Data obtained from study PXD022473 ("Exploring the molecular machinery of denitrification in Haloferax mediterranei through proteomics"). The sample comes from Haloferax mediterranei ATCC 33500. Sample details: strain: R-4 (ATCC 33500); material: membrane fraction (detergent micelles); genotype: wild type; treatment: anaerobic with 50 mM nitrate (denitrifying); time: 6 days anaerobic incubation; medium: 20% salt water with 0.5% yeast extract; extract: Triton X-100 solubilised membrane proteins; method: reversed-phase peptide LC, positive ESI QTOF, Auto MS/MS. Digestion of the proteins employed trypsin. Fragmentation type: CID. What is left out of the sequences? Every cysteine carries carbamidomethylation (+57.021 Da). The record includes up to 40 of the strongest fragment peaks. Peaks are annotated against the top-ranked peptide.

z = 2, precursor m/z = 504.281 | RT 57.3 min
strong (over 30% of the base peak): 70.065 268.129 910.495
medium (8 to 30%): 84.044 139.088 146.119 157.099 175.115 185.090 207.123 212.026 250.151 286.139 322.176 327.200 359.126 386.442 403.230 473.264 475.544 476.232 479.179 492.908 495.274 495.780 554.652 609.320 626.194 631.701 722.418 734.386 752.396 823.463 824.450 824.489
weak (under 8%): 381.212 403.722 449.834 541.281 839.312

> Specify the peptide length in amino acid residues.
Its length is 9 residues.

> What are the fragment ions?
{"imm P": 70.065, "b(3)-H2O": 268.129, "y(8)": 910.495, "y(7)": 823.463, "b(3)": 286.139, "b(2)": 185.090, "y(7)-H2O 2+": 403.230, "a(2)": 157.099, "prec-H2O 2+": 495.274, "y(6)": 722.418, "y(1)": 175.115, "b(4)-H2O": 381.212, "y(7)-NH3 2+": 403.722}

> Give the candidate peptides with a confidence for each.
1. PSTLTFSVR - 0.98

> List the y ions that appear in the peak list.
y1, y6, y7 and y8.

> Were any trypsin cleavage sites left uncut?
No missed cleavages.